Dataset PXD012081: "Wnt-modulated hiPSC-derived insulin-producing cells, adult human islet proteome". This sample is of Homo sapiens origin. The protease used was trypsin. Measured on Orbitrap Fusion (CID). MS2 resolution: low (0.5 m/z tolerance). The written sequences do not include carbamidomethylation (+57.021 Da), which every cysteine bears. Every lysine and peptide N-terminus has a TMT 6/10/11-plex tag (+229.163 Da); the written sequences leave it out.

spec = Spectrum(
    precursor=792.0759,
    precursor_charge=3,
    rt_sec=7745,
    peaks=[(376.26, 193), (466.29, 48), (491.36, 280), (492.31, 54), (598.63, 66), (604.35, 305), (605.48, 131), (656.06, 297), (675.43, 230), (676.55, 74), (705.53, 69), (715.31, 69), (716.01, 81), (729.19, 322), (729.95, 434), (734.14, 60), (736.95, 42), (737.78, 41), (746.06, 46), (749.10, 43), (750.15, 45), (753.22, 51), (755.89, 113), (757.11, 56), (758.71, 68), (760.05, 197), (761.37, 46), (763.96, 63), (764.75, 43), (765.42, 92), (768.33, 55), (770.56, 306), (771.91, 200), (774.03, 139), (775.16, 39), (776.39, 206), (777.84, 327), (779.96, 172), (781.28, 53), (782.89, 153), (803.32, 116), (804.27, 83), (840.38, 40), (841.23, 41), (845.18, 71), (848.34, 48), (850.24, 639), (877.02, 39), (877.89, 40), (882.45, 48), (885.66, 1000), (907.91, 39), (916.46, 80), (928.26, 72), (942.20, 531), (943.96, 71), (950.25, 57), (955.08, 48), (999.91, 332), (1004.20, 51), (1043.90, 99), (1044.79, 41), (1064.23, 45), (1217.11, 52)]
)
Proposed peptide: HVPCVEDEDFIQALDK at M+1, fair, 80%
Precursor neutral mass: 2373.206 Da (M+1 peak)
Peak labels: 885.66 b13++; 850.24 b12++; 942.20 b14++; 999.91 b15++; 729.19 b10++; 604.35 y3; 656.06 b9++; 491.36 y2; 675.43 y4; 776.39 y11++; 376.26 y1; 605.48 y3 13C; 803.32 y5; 916.46 y6; 676.55 y4 13C; 492.31 y2 13C; 1004.20 y15++; 466.29 b2